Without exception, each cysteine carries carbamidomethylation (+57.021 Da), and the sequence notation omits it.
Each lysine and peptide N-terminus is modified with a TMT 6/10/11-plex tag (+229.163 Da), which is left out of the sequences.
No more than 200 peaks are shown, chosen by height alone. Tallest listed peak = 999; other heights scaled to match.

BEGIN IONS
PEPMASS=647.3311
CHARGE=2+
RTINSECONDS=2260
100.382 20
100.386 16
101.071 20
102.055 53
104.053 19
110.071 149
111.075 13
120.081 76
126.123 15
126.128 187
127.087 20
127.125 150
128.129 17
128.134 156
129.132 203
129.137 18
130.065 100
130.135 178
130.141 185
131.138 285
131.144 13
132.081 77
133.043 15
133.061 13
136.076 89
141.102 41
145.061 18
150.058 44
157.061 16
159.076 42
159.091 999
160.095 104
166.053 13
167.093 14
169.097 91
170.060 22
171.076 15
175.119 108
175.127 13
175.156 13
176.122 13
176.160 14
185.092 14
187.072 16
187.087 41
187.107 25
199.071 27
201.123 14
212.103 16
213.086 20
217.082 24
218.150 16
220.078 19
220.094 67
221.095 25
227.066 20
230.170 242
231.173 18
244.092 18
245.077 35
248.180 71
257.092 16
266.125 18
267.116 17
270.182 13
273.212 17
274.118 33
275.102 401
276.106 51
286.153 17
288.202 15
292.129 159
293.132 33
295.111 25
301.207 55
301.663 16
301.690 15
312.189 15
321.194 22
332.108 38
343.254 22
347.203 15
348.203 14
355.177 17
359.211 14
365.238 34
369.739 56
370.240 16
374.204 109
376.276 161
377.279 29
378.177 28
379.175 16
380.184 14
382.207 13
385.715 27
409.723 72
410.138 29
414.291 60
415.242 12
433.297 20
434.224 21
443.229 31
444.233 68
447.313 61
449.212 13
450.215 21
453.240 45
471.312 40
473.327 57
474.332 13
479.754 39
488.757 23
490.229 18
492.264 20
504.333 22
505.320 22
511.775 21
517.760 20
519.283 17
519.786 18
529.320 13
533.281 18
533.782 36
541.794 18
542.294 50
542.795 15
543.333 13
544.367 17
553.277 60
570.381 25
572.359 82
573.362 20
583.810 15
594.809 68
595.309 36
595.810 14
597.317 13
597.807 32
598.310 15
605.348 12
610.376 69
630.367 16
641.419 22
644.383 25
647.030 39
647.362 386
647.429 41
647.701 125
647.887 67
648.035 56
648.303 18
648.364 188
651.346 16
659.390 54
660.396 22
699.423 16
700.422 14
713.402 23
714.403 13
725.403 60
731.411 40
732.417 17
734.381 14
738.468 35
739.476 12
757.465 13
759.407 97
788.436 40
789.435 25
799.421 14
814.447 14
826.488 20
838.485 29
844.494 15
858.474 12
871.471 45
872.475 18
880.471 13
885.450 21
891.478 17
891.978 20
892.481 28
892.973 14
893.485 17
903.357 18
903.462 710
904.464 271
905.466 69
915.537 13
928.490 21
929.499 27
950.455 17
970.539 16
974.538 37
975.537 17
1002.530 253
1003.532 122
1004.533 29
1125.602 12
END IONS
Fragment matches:
| m/z | ion |
|---|---|
| 102.055 | imm. E |
| 126.123 | reporter |
| 126.128 | reporter |
| 127.125 | reporter |
| 128.129 | reporter |
| 128.134 | reporter |
| 129.132 | reporter |
| 129.137 | reporter |
| 130.135 | reporter |
| 130.141 | reporter |
| 131.138 | reporter |
| 131.144 | reporter |
| 159.091 | imm. W |
| 160.095 | imm. W iso1 |
| 230.170 | cleaved tag |
| 231.173 | cleaved tag iso1 |
| 273.212 | a1+ |
| 274.118 | y2-H2O+ |
| 292.129 | y2+ |
| 293.132 | y2+ iso1 |
| 301.207 | b1+ |
| 332.108 | internal-SED |
| 414.291 | b2+ |
| 471.312 | b3+ |
| 544.367 | a4+ |
| 572.359 | b4+ |
| 573.362 | b4+ iso1 |
| 659.390 | b5+ |
| 660.396 | b5+ iso1 |
| 788.436 | b6+ |
| 789.435 | b6+ iso1 |
| 885.450 | b7-H2O+ |
| 903.462 | b7+ |
| 904.464 | b7+ iso1 |
| 905.466 | b7+ iso2 |
| 974.538 | a8+ |
| 975.537 | a8+ iso1 |
| 1002.530 | b8+ |
| 1003.532 | b8+ iso1 |
| 1004.533 | b8+ iso2 |
Best match: ALGTSEDVWS (confidence 99%)
Calculated monoisotopic mass: 1292.6451 Da
Precursor error: +1.9 ppm
Explained intensity: 47%
Cleavages seen: 8 of 9
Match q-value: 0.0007
Precursor neutral mass: 1292.648 Da
Order not fixed by the main ion series: W9-S10
Probable co-eluting peptide: ISDVDVASEM[+15.9949]TEFVR (3+), giving y1+ 175.119, b4+ 644.383, y5+ 651.346, b5+ 759.407, b6+ 858.474

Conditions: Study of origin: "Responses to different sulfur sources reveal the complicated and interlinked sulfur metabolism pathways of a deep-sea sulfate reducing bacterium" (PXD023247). The sample is from Oceanidesulfovibrio marinus. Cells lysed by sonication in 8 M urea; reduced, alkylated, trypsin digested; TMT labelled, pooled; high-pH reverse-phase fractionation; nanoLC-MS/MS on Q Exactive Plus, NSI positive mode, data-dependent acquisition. Sample details: run type: fraction series; strain: CS1; material: cells. Proteins were digested with trypsin. Instrument used: Q Exactive Plus. Fragmentation used: HCD.